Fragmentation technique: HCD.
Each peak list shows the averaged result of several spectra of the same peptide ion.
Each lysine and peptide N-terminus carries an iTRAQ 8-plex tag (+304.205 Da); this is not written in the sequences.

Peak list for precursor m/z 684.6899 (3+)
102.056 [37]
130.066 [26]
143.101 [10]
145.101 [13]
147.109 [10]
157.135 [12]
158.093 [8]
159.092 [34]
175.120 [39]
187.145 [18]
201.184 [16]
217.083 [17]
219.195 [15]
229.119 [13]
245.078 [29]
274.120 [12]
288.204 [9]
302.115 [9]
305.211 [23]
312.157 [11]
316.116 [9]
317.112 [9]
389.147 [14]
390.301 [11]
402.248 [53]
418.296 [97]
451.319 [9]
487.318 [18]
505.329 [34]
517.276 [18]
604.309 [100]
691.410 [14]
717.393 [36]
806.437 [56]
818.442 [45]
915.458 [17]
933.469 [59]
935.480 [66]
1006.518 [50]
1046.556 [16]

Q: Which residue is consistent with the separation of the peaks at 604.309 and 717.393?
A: The step is 113.084; leucine or isoleucine (L/I) has residue mass 113.084 and matches it.

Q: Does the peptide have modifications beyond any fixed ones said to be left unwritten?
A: No, nothing to report.

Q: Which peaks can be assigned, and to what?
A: 102.06 immonium E | 158.09 y1-NH3+ | 159.09 immonium W | 175.12 y1+ | 217.08 internal DT | 229.12 internal LD | 245.08 internal DE | 274.12 internal SW | 288.20 y2+ | 302.12 internal WD | 305.21 intact tag | 316.12 internal DEA | 317.11 internal SDN | 389.15 internal SWD | 390.30 a1+ | 402.25 y3+ | 418.30 b1+ | 487.32 b2-H2O+ | 505.33 b2+ | 517.28 y4+ | 604.31 y5+ | 691.41 b3+ | 717.39 y6+ | 806.44 b4+ | 818.44 y7+ | 915.46 y8-H2O+ | 933.47 y8+ | 935.48 b5+ | 1006.52 b6+ | 1046.56 y9+

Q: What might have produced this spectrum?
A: ISWDEALDTISDNLR
Estimated probability: 0.99
Other candidates: -

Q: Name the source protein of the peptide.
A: Probable dimethyl sulfoxide reductase chain YnfF (ynfF, P77783), residues 133 to 147.

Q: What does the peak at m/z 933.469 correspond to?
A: The identity of the m/z 933.469 peak is y8+: the last 8 residues (DTISDNLR), charge 1+.

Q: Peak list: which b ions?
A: b1, b2, b3, b4, b5 and b6.